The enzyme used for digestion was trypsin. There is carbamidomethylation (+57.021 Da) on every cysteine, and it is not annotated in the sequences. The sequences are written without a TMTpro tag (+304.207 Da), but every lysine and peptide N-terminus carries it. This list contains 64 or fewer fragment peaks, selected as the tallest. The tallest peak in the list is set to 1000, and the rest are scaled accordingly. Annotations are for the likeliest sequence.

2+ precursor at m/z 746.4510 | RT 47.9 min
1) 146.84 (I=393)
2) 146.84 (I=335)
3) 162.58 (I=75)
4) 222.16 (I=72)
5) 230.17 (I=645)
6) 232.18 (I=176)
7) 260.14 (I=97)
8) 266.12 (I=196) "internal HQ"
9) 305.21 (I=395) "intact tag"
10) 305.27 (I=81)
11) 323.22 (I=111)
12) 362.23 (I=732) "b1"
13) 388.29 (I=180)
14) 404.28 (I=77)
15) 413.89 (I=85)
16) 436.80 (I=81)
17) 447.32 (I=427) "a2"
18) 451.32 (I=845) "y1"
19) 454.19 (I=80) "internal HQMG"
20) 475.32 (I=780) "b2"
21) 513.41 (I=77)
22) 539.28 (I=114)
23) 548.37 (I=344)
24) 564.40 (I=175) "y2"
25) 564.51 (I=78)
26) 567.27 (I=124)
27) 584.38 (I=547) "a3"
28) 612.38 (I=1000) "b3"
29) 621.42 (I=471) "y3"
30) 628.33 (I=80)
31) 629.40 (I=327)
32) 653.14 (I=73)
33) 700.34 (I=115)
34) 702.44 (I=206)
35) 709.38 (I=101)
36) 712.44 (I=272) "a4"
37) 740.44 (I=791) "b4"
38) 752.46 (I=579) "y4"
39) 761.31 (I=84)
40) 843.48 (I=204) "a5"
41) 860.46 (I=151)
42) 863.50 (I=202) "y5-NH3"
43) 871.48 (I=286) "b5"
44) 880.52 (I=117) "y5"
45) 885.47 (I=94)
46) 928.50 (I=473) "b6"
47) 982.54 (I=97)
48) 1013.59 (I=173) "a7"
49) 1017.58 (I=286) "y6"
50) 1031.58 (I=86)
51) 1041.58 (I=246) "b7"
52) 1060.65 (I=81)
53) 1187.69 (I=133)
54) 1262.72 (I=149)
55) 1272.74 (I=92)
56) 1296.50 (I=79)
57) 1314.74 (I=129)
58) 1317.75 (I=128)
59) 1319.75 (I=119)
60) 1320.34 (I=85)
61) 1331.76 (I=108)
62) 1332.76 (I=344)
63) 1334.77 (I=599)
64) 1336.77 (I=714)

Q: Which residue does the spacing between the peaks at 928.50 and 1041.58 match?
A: Observed difference: 113.08. Matching residue: leucine or isoleucine (L/I). Residue mass: 113.08.

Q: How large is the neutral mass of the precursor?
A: Result 1490.887 Da; calc: (m/z − 1.00728) × 2.

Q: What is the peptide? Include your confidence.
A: GLHQMGIK
Confidence: 99%

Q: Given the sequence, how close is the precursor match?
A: We calculate m/z 746.4517, so the error is -0.9 ppm.